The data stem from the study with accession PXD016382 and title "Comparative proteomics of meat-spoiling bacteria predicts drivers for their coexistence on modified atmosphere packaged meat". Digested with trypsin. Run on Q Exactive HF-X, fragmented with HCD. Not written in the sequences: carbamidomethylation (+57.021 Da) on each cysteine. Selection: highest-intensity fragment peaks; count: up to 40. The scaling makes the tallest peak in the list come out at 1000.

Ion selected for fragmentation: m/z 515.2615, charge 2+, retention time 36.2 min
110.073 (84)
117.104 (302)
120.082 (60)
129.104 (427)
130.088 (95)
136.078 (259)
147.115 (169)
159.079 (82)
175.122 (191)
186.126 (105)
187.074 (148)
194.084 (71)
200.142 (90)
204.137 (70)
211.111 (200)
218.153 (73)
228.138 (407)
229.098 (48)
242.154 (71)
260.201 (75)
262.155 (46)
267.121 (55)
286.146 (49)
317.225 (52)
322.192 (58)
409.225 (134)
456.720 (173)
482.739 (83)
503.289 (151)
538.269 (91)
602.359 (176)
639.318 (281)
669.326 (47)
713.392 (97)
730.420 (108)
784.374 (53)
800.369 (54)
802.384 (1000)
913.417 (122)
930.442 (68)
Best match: VQYTEFSR [firm]
Formula: C46H68N12O15
Calculated monoisotopic mass: 1028.4927 Da
Mass error: +15.3 ppm
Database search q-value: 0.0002
Protein match: SEC-C metal-binding domain-containing protein (RAK27_07635, A0AAW9JY25)
Species: Carnobacterium maltaromaticum
Neutral mass: 1028.508 Da
Order not shown by the fragments: none
Assignments: 802.384 -> y6, 228.138 -> b2, 639.318 -> y5, 136.078 -> imm. Y, 211.111 -> b2-NH3, 175.122 -> y1, 456.720 -> y7-H2O²⁺, 409.225 -> y3, 913.417 -> y7-NH3, 538.269 -> y4, 200.142 -> a2, 930.442 -> y7, 120.082 -> imm. F, 784.374 -> y6-H2O, 262.155 -> y2